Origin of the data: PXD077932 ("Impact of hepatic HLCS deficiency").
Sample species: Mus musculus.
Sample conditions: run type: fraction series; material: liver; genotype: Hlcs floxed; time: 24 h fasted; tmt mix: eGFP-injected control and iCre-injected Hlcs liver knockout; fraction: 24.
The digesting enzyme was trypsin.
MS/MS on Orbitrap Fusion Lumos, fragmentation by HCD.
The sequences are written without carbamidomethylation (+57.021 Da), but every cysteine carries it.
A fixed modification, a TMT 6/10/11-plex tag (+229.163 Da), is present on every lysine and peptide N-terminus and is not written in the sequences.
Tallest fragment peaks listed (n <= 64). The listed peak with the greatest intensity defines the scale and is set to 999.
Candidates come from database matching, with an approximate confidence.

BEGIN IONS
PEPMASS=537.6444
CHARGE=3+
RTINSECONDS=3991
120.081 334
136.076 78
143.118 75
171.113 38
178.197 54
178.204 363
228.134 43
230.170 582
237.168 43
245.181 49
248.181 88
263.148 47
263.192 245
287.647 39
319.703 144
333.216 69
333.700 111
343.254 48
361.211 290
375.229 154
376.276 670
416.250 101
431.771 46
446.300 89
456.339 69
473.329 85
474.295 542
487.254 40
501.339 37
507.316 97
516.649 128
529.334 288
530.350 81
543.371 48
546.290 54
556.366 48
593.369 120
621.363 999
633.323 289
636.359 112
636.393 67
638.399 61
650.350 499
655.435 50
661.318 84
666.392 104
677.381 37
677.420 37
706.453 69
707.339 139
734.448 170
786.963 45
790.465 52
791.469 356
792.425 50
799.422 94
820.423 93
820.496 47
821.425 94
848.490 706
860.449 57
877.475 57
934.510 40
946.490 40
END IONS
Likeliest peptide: MIFLGGINCK (confidence 0.50) or MIFIGGINCK (confidence 0.50)
Measured neutral mass: 1609.911 Da
Fragment assignments (top candidate): 120.081 (Imm-F) | 143.118 (internal LG-CO) | 171.113 (internal LG) | 228.134 (internal IN) | 230.170 (whole tag) | 333.216 (a1) | 361.211 (b1) | 376.276 (y1) | 446.300 (a2) | 474.295 (b2) | 593.369 (a3) | 621.363 (b3) | 633.323 (y3-NH3) | 650.350 (y3) | 706.453 (a4) | 734.448 (b4) | 791.469 (b5) | 820.496 (a6) | 848.490 (b6) | 860.449 (y6-NH3) | 877.475 (y6)